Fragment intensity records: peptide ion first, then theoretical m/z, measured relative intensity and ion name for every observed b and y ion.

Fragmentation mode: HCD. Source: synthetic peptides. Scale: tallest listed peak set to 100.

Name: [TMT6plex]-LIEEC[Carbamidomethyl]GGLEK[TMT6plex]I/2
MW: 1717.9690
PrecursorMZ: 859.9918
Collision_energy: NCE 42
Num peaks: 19
343.254 100 b1
456.338 36 b2
489.360 29 y2
585.381 33 b3
618.402 15 y3
714.424 20 b4
731.486 5 y4
788.508 6 y5
794.444 3 b10^2
845.529 10 y6
874.454 8 b5
931.476 6 b6
988.497 15 b7
1005.560 8 y7
1101.581 4 b8
1134.603 4 y8
1230.624 5 b9
1263.645 5 y9
1376.729 3 y10

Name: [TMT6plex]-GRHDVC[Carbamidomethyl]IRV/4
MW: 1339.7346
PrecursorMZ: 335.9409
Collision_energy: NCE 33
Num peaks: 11
194.122 5 b3^3
222.150 7 b2^2
232.464 14 b4^3
274.187 11 y2
290.679 10 b3^2
348.193 100 b4^2
387.271 14 y3
397.727 6 b5^2
443.293 7 b2
477.742 1 b6^2
547.302 17 y4

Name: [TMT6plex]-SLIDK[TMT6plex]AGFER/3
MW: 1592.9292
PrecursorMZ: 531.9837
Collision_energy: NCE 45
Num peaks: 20
175.119 100 y1
226.119 5 y3^2
304.162 5 y2
317.202 49 b1
430.286 44 b2
451.230 3 y3
468.777 26 y6^2
508.251 12 y4
508.331 25 b5^2
526.290 4 y7^2
543.370 19 b3
543.850 12 b6^2
572.361 22 b7^2
579.289 14 y5
582.832 2 y8^2
639.374 2 y9^2
645.895 3 b8^2
658.397 53 b4
936.546 5 y6
1051.573 5 y7

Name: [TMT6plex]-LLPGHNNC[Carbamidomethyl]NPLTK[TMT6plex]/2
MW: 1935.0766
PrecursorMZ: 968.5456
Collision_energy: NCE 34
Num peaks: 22
343.254 71 b1
376.276 26 y1
456.338 100 b2
477.323 20 y2
610.413 9 b4
625.319 8 b9^2
663.843 6 y9^2
687.460 47 y4
740.880 65 y11^2
747.471 11 b5
797.422 22 y12^2
801.503 9 y5
861.514 7 b6
961.534 10 y6
1075.577 11 y7
1189.620 14 y8
1249.631 13 b9
1326.679 6 y9
1383.700 8 y10
1459.768 5 b11
1480.753 51 y11
1593.837 5 y12

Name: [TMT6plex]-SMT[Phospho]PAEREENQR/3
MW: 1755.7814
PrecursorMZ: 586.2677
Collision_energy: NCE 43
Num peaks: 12
175.119 85 y1
303.178 13 y2
317.202 41 b1
416.207 32 y6^2
417.220 31 y3
448.243 42 b2
480.728 7 y7^2
516.247 6 y8^2
546.263 28 y4
564.773 100 y9^2
675.306 38 y5
797.347 6 b5

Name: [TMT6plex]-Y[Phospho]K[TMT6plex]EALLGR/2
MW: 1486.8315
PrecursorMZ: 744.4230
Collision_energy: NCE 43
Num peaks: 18
175.119 100 y1
232.140 56 y2
345.224 45 y3
458.309 29 y4
473.200 25 b1
508.327 5 y7^2
515.772 46 b4^2
529.346 79 y5
572.314 38 b5^2
628.856 17 b6^2
657.367 14 b7^2
658.388 17 y6
830.458 6 b2
959.500 29 b3
1015.646 5 y7
1030.537 17 b4
1143.622 13 b5
1256.706 4 b6